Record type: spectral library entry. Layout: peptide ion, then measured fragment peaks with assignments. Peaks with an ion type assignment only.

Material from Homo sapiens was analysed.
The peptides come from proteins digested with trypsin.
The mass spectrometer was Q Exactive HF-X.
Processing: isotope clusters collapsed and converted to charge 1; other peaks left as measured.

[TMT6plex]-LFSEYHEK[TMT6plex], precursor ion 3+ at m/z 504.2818
102.055 7 E immonium
110.072 100 H immonium
120.081 5 F immonium
136.076 37 Y immonium
230.171 48 tag ion
239.114 3 int. HE-CO
249.099 2 int. HE-H2O
267.110 5 int. HE
273.135 2 int. YH-CO
301.130 5 int. YH
315.260 6 a1+
343.255 18 b1+
376.277 41 y1+
462.328 2 a2+
487.309 11 y2-H2O+
490.324 14 b2+
549.361 3 a3+
559.346 6 b3-H2O+
577.356 21 b3+
642.379 35 y3+
678.405 18 a4+
688.389 5 b4-H2O+
706.399 40 b4+
805.443 5 y4+
841.469 9 a5+
869.463 12 b5+
1021.518 2 y6+
1510.830 4 p+
Assignment confidence: very high

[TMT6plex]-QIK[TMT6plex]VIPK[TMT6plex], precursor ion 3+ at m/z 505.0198
230.171 100 tag ion
358.230 12 b1+
376.276 22 y1+
471.313 4 b2+
473.330 54 y2+
586.415 8 y3+
685.479 4 y4+
927.642 26 b4+
1040.728 25 b5+
1155.825 6 y6+
Assignment confidence: very high

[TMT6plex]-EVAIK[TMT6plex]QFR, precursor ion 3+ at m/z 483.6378
101.071 5 Q immonium
102.055 6 E immonium
112.087 7 R-NH3 immonium
120.081 17 F immonium
157.109 2 y1-H2O+
158.093 11 y1-NH3+
175.119 37 y1+
230.171 70 tag ion
305.162 4 y2-NH3+
322.188 5 y2+
331.219 7 a1+
359.214 17 b1+
430.288 4 a2+
450.247 4 y3+
458.283 18 b2+
529.320 31 b3+
642.405 8 b4+
790.481 3 y4-NH3+
807.505 3 y4+
971.666 9 a5+
974.603 3 y6-NH3+
991.627 9 y6+
999.662 31 b5+
1090.695 17 y7+
1099.726 10 a6+
1127.722 15 b6+
1448.902 100 p+
Assignment confidence: very high

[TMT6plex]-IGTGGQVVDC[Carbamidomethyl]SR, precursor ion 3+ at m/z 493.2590
112.087 12 R-NH3 immonium
157.109 4 y1-H2O+
158.093 13 y1-NH3+
175.119 100 y1+
230.171 100 tag ion
273.120 7 int. GTGG
343.255 4 b1+
422.182 7 y3+
473.329 4 a3+
501.324 37 b3+
537.210 5 y4+
558.346 4 b4+
615.368 6 b5+
636.278 7 y5+
743.425 7 b6+
Assignment confidence: very high

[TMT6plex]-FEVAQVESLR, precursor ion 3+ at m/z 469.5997
101.071 12 Q immonium
102.055 6 E immonium
112.087 2 R-NH3 immonium
120.081 1 F immonium
158.093 10 y1-NH3+
173.129 7 int. SL-CO
175.119 27 y1+
183.113 9 int. SL-H2O
199.072 3 int. ES-H2O
200.103 5 int. AQ
200.140 3 int. QV-CO
201.124 7 int. SL
211.108 2 int. EV-H2O
217.083 2 int. ES
228.135 1 int. QV
229.119 4 int. EV
230.171 15 tag ion
271.177 7 y2-NH3+
288.204 5 y2+
298.141 1 int. VES-H2O
316.151 3 int. VES
349.244 6 a1+
358.210 5 y3-NH3+
375.236 22 y3+
377.240 21 b1+
478.287 18 a2+
486.268 7 y4-H2O+
487.250 2 y4-NH3+
504.279 35 y4+
506.283 100 b2+
577.356 13 a3+
587.341 2 b3-H2O+
603.347 29 y5+
605.351 56 b3+
648.393 4 a4+
676.388 27 b4+
713.395 7 y6-H2O+
714.379 14 y6-NH3+
731.406 8 y6+
776.453 2 a5+
802.443 2 y7+
804.448 8 b5+
Assignment confidence: very high

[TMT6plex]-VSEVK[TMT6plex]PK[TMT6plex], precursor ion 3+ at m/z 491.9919
230.171 55 tag ion
301.245 7 a1+
329.240 8 b1+
376.277 12 y1+
416.271 2 b2+
455.320 2 y2-H2O+
473.330 30 y2+
517.320 2 a3+
545.315 7 b3+
644.383 5 b4+
830.591 3 y3+
929.656 5 y4+
973.649 4 a5+
1001.642 8 b5+
1058.711 2 y5+
1145.732 15 y6+
1473.966 100 p+
Assignment confidence: very high